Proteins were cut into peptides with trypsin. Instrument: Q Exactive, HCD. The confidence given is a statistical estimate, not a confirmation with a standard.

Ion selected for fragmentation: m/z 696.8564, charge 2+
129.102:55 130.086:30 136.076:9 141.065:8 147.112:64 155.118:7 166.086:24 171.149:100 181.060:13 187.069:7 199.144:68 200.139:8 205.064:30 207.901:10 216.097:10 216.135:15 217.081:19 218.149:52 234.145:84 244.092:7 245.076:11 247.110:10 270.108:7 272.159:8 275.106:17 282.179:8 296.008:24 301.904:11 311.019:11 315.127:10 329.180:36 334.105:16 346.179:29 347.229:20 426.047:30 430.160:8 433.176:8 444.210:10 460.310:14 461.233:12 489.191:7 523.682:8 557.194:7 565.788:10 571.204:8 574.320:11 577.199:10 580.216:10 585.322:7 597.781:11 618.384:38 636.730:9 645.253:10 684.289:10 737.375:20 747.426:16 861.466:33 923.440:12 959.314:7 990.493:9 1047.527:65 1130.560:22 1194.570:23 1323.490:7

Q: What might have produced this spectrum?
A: VVM(ox)GENEGTLISK
Estimated confidence: 0.99
Other candidates: nothing close

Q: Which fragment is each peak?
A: 147.112 y1; 234.145 y2; 347.229 y3; 460.310 y4; 618.384 y6; 747.426 y7; 861.466 y8; 990.493 y9; 1047.527 y10; 1194.570 y11; 597.781 y11^2; 199.144 b2; 346.179 b3; 129.102 y1-18; 130.086 y1-17; 216.135 y2-18; 1130.560 y11-64; 565.788 y11-64^2; 282.179 b3-64; 171.149 a2; 187.069 int. GE; 205.064 int. M(ox)G; 216.097 int. EN-28; 244.092 int. EN; 247.110 int. VM(ox); 272.159 int. GTL; 334.105 int. M(ox)GE; 433.176 int. VM(ox)GE

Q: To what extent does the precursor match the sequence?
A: The deviation from the calculated m/z of 696.8556 is +1.2 ppm.